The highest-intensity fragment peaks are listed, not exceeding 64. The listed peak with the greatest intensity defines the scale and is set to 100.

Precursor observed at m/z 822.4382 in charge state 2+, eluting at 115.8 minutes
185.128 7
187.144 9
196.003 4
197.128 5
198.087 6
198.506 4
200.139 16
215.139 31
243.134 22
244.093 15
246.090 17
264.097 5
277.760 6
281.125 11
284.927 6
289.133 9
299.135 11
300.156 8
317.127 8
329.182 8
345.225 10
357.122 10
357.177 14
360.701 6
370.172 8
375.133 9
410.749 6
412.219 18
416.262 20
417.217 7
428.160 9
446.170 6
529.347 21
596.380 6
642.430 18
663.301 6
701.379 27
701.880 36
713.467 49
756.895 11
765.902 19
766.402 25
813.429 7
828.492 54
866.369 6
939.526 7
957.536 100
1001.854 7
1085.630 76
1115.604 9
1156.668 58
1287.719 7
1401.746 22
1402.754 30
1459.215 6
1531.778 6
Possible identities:
1) IEGGMAKEDAILAAVR: 90%
Monoisotopic mass: 1642.8712 Da
Share of listed intensity explained: 79%
Bond coverage: 13 of 15
Protein: Glutamine synthetase (glnA, Q8KCK4)
Location: 492-507
Neutral mass: 1642.862 Da
Residues the ladder does not order: A14-R16
Identified fragments: 957.536 = y9; 1085.630 = y10; 1156.668 = y11; 828.492 = y8; 713.467 = y7; 701.880 = y14++ 13C; 215.139 = a2; 1402.754 = y14 13C; 701.379 = y14++; 766.402 = y15++ 13C; 1401.746 = y14; 243.134 = b2; 529.347 = y5; 416.262 = y4; 765.902 = y15++; 642.430 = y6; 246.090 = int. GGM; 200.139 = int. AK; 244.093 = int. EGG; 357.177 = b4; 756.895 = y15-H2O++; 345.225 = y3; 375.133 = int. EGGM; 329.182 = a4; 317.127 = int. GGMA; 300.156 = b3; 939.526 = y9-H2O; 185.128 = int. AI; 1287.719 = y12

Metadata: Taxon: Chlorobaculum tepidum TLS. The proteins were cleaved with trypsin. Ion dissociation was performed by HCD.